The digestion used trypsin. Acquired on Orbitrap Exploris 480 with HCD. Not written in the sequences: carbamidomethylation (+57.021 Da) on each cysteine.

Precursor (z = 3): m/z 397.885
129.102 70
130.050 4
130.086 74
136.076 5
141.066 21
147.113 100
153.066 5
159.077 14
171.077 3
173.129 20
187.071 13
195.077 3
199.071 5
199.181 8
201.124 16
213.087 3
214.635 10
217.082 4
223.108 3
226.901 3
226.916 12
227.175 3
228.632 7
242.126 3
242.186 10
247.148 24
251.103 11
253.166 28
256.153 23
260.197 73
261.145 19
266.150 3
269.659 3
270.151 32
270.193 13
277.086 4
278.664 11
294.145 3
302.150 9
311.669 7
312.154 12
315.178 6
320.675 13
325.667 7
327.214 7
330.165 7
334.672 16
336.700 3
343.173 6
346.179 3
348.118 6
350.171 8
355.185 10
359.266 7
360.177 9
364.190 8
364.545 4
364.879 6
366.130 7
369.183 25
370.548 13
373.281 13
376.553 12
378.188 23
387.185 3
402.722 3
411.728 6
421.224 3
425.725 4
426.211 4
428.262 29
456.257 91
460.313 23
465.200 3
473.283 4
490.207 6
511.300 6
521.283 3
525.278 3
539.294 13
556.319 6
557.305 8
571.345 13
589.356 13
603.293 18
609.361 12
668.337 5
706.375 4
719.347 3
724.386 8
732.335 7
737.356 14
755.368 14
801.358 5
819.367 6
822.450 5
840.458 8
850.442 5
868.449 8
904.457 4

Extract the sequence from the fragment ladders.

The precursor has m/z 397.885 and charge 3+, which gives a neutral mass of 1190.633 Da.

The y series goes from the C-terminus, and its starting value is water plus a proton (19.018):
y1 147.113: +128.095 = K
y2 260.197: +113.084 = L/I
y3 373.281: +113.084 = L/I
y4 460.313: +87.032 = S
y5 589.356: +129.043 = E
Last y -> MH+ (whole peptide): 602.28 = a gap (residues unknown)

b ladder, starting at 1.007 for a proton, read from the N-terminus:
b2 270.193: +269.186 = a gap that fits L/I + R (order open)
b3 327.214: +57.021 = G
b4 456.257: +129.043 = E
b5 603.293: +147.036 = M(+15.99)
b6 732.335: +129.042 = E
b7 819.367: +87.032 = S
From the end of the b ladder to the whole peptide (MH+, less water): 354.26 = a gap (residues unknown)

The steps fix <gap 269.186>GEM[+15.9949]ESLLK, where a mass stands for residues that they leave open. L stands for leucine or isoleucine, which have the same mass.

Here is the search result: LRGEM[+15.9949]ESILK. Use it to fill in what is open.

The gap of 269.186 is LR, calculated 269.185.
Its calculated mass is 1190.633 Da, and the precursor gives 1190.633.

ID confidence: 99%
Fragment annotation: y1 at 147.113; y2 at 260.197; y3 at 373.281; y4 at 460.313; y5 at 589.356; b2 at 270.193; b3 at 327.214; b4 at 456.257; b4^2 at 228.632; b5 at 603.293; b5^2 at 302.150; b6 at 732.335; b7 at 819.367; y1-H2O at 129.102; y1-NH3 at 130.086; y2-H2O at 242.186; y5-H2O at 571.345; b2-NH3 at 253.166; b5-CH4SO at 539.294; b6-CH4SO at 668.337; b7-CH4SO at 755.368; b7-H2O at 801.358; b8-CH4SO at 868.449; a4 at 428.262; prec-CH4SO^3 at 376.553; int. ESI-H2O at 312.154; int. ESI at 330.165; int. RGE at 343.173; int. RGEM[+15.9949] at 490.207